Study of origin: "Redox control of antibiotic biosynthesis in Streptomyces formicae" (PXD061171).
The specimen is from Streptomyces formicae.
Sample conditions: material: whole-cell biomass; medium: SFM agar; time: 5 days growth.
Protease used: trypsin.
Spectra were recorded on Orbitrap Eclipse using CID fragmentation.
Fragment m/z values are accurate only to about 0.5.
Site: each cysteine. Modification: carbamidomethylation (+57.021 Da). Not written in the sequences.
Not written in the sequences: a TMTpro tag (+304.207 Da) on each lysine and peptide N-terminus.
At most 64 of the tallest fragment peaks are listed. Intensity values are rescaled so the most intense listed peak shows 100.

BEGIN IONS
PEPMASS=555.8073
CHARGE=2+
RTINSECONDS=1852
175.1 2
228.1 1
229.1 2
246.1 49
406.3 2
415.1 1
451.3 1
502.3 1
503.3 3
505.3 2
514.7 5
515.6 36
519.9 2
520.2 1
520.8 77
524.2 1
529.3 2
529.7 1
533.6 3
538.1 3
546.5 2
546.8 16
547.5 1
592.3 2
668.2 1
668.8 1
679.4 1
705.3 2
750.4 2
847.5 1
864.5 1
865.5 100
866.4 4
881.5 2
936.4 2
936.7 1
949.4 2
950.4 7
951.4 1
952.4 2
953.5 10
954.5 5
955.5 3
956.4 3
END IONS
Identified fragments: 175.1 -> y1; 246.1 -> y2; 406.3 -> b1; 592.3 -> b3; 679.4 -> b4; 750.4 -> b5; 865.5 -> b6; 936.4 -> b7; 229.1 -> y2-NH3; 546.8 -> precursor-H2O++; 866.4 -> b6 isotope
Possible identities: {"TVSSADAR": 0.99}
PTMs: only the fixed ones
Elemental formula: C39[13C]7H80N12[15N]2O17
Theoretical neutral mass: 1109.6001 Da
Intensity explained: 50%
Protein's organism: Streptomyces formicae
Order not shown by the fragments: V2-S3